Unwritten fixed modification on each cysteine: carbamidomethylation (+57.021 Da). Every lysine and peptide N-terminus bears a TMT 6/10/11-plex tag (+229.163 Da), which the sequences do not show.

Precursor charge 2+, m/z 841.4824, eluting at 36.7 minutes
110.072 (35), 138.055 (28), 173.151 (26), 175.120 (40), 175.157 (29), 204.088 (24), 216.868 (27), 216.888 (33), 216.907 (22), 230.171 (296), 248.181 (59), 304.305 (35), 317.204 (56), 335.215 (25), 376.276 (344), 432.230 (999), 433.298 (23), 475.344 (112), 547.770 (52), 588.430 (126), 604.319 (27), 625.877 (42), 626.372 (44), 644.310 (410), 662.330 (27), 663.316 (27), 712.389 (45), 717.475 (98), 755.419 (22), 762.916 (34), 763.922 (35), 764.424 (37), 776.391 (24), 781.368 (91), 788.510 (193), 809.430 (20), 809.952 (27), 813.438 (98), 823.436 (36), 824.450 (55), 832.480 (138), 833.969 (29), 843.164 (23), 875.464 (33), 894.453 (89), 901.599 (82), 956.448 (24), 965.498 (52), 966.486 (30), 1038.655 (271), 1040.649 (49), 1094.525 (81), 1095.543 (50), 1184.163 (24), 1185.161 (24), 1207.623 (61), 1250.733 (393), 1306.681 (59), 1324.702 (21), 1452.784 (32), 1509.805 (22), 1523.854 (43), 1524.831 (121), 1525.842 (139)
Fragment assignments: immonium H = 110.07, intact tag = 230.17, b(1) = 317.20, y(1) = 376.28, b(2) = 432.23, y(2) = 475.34, b(8)++ = 547.77, y(3) = 588.43, b(9)++ = 604.32, y(9)++ = 625.88, b(4) = 644.31, y(4) = 717.48, b(5) = 781.37, y(5) = 788.51, prec-H2O++ = 832.48, b(6) = 894.45, y(6) = 901.60, b(7) = 965.50, y(7) = 1038.66, b(8) = 1094.53, b(9) = 1207.62, y(9) = 1250.73, b(10) = 1306.68
Proposed sequence: SDPDHLAELVK
P(correct): 99%
Could also be: nothing close
Cleavages seen: 9 of 10

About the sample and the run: Source organism: Rattus norvegicus. Protease: trypsin. Acquisition: HCD on Q Exactive HF.